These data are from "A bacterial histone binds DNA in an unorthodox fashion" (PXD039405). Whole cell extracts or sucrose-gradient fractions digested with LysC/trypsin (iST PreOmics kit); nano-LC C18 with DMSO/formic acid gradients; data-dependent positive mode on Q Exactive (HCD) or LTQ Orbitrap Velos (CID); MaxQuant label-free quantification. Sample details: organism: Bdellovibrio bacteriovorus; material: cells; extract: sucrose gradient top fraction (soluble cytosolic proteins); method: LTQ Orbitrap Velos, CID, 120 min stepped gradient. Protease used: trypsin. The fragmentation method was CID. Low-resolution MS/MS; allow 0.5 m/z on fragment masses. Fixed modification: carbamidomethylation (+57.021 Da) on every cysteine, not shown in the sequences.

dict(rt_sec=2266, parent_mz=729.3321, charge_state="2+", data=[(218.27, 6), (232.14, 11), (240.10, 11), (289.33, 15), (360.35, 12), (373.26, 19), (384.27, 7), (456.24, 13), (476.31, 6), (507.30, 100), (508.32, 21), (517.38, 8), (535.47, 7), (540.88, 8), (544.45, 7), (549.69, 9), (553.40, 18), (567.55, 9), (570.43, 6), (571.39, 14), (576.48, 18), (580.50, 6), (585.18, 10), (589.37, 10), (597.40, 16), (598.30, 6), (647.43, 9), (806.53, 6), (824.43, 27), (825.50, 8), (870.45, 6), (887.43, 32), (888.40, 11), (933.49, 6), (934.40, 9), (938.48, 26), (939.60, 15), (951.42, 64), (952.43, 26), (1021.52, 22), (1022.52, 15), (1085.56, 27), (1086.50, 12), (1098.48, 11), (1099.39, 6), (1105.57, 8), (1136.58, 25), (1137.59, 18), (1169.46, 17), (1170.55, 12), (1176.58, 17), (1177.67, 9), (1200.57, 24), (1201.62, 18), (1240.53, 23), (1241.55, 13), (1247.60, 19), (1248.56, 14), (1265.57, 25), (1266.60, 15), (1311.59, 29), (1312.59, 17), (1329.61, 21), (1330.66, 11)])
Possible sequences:
- KEDM(ox)NTTDFAAAK (prob. 0.99)
Molecular formula: C60H96N16O24S
Explained intensity: 57%
Cleavages seen: 10 of 12
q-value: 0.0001
Measured neutral mass: 1456.650 Da
Ions assigned:
| m/z | ion |
|---|---|
| 218.27 | y(2) |
| 289.33 | y(3) |
| 360.35 | y(4) |
| 507.30 | y(5) |
| 824.43 | y(8) |
| 938.48 | y(9) |
| 1085.56 | y(10) |
| 1200.57 | y(11) |
| 1329.61 | y(12) |
| 373.26 | b(3) |
| 951.42 | b(8) |
| 476.31 | b(8)(2+) |
| 1098.48 | b(9) |
| 1169.46 | b(10) |
| 1240.53 | b(11) |
| 1311.59 | b(12) |
| 806.53 | y(8)-H2O |
| 240.10 | b(2)-H2O |
| 933.49 | b(8)-H2O |
| 934.40 | b(8)-NH3 |
| 508.32 | y(5) 13C |
| 825.50 | y(8) 13C |
| 939.60 | y(9) 13C |
| 952.43 | b(8) 13C |
| 1086.50 | y(10) 13C |
| 1099.39 | b(9) 13C |
| 1170.55 | b(10) 13C |
| 1201.62 | y(11) 13C |
| 1241.55 | b(11) 13C |
| 1330.66 | y(12) 13C |